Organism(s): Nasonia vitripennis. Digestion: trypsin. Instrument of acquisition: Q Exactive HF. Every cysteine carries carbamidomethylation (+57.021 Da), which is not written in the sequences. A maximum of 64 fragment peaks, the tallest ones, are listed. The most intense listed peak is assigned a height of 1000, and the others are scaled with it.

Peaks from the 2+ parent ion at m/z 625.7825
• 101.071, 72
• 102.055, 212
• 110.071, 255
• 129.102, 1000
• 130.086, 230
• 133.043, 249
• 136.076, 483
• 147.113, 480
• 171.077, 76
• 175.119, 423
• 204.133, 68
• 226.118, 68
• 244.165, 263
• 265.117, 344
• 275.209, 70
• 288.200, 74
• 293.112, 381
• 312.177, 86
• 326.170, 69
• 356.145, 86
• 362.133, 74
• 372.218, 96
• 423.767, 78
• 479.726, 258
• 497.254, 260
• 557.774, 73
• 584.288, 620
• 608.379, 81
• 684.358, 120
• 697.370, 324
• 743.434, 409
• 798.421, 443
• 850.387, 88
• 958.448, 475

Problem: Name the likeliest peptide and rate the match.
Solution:
1. YECTLSGQHR	high, 99%

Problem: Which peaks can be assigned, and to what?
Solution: 101.071 is imm Q, 102.055 is imm E, 110.071 is imm H, 133.043 is imm C(cam), 136.076 is imm Y, 175.119 is y1, 265.117 is a2, 293.112 is b2, 312.177 is y2, 479.726 is y8^2+, 497.254 is y4, 584.288 is y5, 697.370 is y6, 798.421 is y7, 958.448 is y8

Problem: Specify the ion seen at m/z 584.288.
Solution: The m/z 584.288 peak is y5, meaning the last 5 residues (SGQHR), charge 1+.

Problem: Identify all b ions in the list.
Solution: b2.